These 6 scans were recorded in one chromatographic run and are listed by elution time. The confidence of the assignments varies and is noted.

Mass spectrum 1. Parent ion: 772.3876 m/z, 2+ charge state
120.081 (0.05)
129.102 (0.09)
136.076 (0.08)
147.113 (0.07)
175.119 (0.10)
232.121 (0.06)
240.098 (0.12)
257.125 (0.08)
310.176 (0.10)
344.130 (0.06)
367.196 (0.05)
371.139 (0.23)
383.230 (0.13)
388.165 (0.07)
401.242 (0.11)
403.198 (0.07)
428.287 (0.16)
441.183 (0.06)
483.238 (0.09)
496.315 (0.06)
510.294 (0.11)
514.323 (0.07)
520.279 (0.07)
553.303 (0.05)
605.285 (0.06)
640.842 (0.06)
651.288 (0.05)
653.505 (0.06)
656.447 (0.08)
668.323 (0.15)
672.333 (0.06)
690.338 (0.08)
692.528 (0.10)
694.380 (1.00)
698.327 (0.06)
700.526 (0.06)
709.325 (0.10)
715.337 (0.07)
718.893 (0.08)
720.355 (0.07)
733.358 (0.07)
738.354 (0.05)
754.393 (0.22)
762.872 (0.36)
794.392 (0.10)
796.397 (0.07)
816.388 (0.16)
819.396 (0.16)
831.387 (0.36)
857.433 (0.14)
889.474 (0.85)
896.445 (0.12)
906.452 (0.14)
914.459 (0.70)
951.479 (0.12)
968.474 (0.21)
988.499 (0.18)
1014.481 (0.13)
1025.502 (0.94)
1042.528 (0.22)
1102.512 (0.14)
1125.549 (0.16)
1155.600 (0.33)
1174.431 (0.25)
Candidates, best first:
1) QQMIQGYPSSLYK via the M+1 peak | 99%
Modifications: none; Measured neutral mass: 1542.761 Da (M+1 peak)
Labelled peaks:
* 694.380 = y6
* 1025.502 = y9-NH3
* 914.459 = y8
* 762.872 = p-H2O++
* 831.387 = b7-H2O
* 1155.600 = y10
* 371.139 = b3-NH3
* 1042.528 = y9
* 668.323 = b6-H2O
* 1102.512 = b10-H2O
* 857.433 = y7
* 896.445 = y8-H2O
* 240.098 = b2-NH3
* 510.294 = y4
* 310.176 = y2
* 483.238 = b4-H2O
* 129.102 = y1-H2O
* 136.076 = immonium Y
* 257.125 = b2
* 388.165 = b3
* 147.113 = y1

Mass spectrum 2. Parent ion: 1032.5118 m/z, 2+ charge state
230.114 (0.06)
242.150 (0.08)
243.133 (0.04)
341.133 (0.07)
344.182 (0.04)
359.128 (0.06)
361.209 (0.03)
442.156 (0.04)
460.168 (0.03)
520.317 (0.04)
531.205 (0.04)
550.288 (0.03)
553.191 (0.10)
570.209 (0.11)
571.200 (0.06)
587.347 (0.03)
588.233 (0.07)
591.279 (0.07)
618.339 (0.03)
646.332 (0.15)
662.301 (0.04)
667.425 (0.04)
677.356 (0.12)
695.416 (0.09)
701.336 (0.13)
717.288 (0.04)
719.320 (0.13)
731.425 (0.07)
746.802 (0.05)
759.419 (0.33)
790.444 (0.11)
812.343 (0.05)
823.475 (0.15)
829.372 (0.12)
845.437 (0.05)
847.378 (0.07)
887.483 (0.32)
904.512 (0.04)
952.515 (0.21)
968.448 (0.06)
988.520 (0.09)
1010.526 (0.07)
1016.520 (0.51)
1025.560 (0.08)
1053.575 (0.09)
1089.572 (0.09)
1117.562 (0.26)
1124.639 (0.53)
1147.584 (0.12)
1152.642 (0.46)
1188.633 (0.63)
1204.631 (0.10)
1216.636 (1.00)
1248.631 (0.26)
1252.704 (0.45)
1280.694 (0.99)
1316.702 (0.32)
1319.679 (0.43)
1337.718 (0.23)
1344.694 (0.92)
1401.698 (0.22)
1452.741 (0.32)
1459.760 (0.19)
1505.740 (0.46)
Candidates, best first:
1) RTM[+15.9949]QLLQETVQGN[+0.9840]GETQL via the M+1 peak | 90%
Modifications: oxidation on M3 and deamidation on N13; Measured neutral mass: 2063.009 Da (M+1 peak)
Labelled peaks:
* 1216.636 = b10
* 1280.694 = b11-CH4SO
* 1344.694 = b11
* 1188.633 = a10
* 1016.520 = b8
* 1152.642 = b10-CH4SO
* 759.419 = b6
* 1452.741 = b13-CH4SO
* 887.483 = b7
* 1316.702 = a11
* 1117.562 = b9
* 1337.718 = b12-CH4SO
* 952.515 = b8-CH4SO
* 646.332 = b5
* 823.475 = b7-CH4SO
* 719.320 = y7
* 829.372 = y8-H2O
* 695.416 = b6-CH4SO
* 988.520 = a8
* 1089.572 = a9
* 1053.575 = b9-CH4SO
* 242.150 = y2-H2O
* 847.378 = y8
* 731.425 = a6
* 662.301 = y6
* 344.182 = y3-NH3
* 243.133 = y2-NH3
* 361.209 = y3
* 550.288 = b9-H2O++
* 618.339 = a5

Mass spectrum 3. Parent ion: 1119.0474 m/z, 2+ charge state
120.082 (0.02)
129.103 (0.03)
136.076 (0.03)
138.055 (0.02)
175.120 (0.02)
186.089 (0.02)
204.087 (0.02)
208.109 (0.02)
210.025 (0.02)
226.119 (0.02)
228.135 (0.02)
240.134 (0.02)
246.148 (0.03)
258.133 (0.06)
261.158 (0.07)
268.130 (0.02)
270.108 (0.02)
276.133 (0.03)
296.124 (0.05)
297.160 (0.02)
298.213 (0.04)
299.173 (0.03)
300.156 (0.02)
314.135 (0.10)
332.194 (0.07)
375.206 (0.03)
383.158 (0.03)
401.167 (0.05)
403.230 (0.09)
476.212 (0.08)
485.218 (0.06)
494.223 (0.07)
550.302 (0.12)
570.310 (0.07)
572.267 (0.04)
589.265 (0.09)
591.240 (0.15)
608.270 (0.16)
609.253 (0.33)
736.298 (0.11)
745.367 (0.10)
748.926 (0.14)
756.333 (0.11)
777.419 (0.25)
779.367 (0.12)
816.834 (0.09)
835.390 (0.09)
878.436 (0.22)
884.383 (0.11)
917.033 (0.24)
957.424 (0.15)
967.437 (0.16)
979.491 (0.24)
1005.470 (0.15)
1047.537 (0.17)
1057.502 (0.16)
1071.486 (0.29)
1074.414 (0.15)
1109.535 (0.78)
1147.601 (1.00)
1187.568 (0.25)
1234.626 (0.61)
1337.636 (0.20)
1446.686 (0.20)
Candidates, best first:
1) QPSPTDFQTSPAMAGGLFAANK via the M+1 peak | 90%
Modifications: none; Measured neutral mass: 2236.080 Da (M+1 peak)
Labelled peaks:
* 1147.601 = y12
* 1109.535 = p-H2O++
* 1234.626 = y13
* 609.253 = b6-NH3
* 1071.486 = b10-H2O
* 777.419 = y8
* 979.491 = y10
* 1446.686 = y15-NH3
* 608.270 = b6-H2O
* 550.302 = y5
* 884.383 = b8-NH3
* 756.333 = b7-NH3
* 314.135 = int PTD
* 403.230 = y4
* 589.265 = int PTDFQ
* 494.223 = b5-NH3
* 261.158 = y2
* 332.194 = y3
* 485.218 = int PAMAGG
* 296.124 = b3-NH3
* 401.167 = int SPTD
* 129.103 = y1-H2O
* 299.173 = int AGGL
* 276.133 = int FQ
* 375.206 = int GGLF
* 226.119 = b2
* 120.082 = immonium F
* 208.109 = b2-H2O
* 228.135 = int GGL
* 186.089 = int AN

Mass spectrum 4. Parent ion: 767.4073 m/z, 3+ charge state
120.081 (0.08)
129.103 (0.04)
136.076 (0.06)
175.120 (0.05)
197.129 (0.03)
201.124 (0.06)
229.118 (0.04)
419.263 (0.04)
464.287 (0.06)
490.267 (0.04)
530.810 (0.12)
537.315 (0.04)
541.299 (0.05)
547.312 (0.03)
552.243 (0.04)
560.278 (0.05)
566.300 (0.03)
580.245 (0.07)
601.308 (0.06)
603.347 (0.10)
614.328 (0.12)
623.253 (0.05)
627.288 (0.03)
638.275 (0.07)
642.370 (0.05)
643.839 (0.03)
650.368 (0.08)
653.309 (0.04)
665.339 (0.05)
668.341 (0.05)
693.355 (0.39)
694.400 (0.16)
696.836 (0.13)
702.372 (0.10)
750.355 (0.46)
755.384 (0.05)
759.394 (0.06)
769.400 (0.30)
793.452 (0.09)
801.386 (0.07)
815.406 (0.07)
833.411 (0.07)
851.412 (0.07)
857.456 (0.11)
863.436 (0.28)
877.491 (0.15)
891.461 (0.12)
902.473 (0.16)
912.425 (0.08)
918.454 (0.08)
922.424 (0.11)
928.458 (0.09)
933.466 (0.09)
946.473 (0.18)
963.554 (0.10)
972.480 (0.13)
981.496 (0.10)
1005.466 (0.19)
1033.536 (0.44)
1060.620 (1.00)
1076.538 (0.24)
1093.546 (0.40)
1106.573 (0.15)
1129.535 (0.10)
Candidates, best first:
1) GHAENALGITEFPGLVFQSK[+57.0215]K | 70%
2) none of these | 30%
Measured neutral mass: 2299.200 Da
Labelled peaks:
* 1060.620 = y9
* 750.355 = b8
* 1093.546 = b11
* 863.436 = b9
* 946.473 = b10-H2O
* 694.400 = y5
* 530.810 = y9++
* 963.554 = y8
* 793.452 = y6
* 120.081 = immonium F
* 580.245 = b6
* 129.103 = y1-H2O
* 419.263 = y3
* 547.312 = y4

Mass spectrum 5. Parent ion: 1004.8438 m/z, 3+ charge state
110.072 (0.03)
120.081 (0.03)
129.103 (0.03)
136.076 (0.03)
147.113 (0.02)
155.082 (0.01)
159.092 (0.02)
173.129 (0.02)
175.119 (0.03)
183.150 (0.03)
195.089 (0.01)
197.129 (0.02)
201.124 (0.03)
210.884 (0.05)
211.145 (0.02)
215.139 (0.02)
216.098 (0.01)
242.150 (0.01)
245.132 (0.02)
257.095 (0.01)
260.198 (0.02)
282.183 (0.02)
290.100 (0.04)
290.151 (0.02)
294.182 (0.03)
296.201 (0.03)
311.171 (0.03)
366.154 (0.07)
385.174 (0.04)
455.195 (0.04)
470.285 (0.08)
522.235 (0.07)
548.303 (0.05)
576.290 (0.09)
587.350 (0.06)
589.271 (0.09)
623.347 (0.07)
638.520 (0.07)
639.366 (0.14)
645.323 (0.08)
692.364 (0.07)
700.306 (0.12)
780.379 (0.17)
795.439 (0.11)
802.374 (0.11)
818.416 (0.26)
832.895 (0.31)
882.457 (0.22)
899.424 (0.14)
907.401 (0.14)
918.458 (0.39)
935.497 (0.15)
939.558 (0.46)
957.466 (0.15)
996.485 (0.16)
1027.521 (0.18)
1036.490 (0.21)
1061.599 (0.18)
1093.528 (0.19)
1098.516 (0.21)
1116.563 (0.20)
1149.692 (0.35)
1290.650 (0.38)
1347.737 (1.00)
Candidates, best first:
1) HGGNPLLEGPGNPGTHEPLLAAC[+57.0215]VLESFK via the M+1 peak | 90%
Modifications: carbamidomethylation on C23; Measured neutral mass: 3011.510 Da (M+1 peak)
Labelled peaks:
* 1347.737 = y12
* 832.895 = b17++
* 818.416 = b8
* 576.290 = b6
* 522.235 = int PGTHE
* 366.154 = b4
* 623.347 = y5
* 120.081 = immonium F
* 129.103 = y1-H2O
* 110.072 = immonium H
* 294.182 = y2
* 147.113 = y1
* 195.089 = b2

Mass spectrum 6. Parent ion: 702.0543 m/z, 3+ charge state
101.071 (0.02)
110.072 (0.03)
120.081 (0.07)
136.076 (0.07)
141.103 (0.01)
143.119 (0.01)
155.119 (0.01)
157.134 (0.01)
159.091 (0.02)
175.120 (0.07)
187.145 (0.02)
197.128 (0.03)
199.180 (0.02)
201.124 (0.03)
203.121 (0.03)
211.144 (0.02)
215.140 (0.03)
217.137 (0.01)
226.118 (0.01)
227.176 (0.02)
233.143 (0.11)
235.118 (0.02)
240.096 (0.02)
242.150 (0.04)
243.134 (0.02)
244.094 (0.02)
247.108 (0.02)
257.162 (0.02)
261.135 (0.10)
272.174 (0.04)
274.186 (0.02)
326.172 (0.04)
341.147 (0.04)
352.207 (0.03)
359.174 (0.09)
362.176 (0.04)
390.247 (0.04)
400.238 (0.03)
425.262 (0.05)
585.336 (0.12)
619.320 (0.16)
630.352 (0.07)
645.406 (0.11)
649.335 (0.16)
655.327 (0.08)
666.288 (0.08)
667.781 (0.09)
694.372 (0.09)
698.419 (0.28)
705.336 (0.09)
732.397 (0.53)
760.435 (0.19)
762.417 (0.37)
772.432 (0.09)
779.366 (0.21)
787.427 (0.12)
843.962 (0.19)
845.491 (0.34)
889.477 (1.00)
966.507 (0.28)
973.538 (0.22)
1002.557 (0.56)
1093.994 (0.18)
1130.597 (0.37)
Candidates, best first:
1) HPEALALLQQ[+0.9840]IEDALASKR | 40%
2) HPEALALLQQIEDALASKR via the M+1 peak | 35%
3) HPEALALLQ[+0.9840]QIEDALASKR | 10%
The 1 Da shift has two readings: isotope or deamidation.
Measured neutral mass: 2103.141 Da
Labelled peaks, taking the likeliest candidate:
* 889.477 = y8
* 1002.557 = y9
* 732.397 = b7
* 845.491 = b8
* 973.538 = b9
* 760.435 = y7
* 619.320 = b6
* 645.406 = y6
* 175.120 = y1
* 390.247 = y3
* 242.150 = int LQ
* 215.140 = int Q[+0.9840]I-CO
* 110.072 = immonium H
* 243.134 = int Q[+0.9840]I
* 199.180 = int LL-CO
* 235.118 = b2
* 101.071 = immonium Q
* 227.176 = int LL

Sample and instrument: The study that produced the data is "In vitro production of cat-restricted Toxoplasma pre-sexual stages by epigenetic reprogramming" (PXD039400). Species listed for the study: Homo sapiens and Toxoplasma gondii RH. Recorded for this sample: strain: RH AP2XII-1 mAID / AP2XI-2 mAID; material: infected human foreskin fibroblast cells; genotype: AP2XII-1 and AP2XI-2 conditional double knockdown (auxin-inducible degron); treatment: indole-3-acetic acid (AP2 depletion); time: 48 h; medium: DMEM with 10% fetal bovine serum. The peptides result from digestion with trypsin. Analysis was carried out on Q Exactive HF.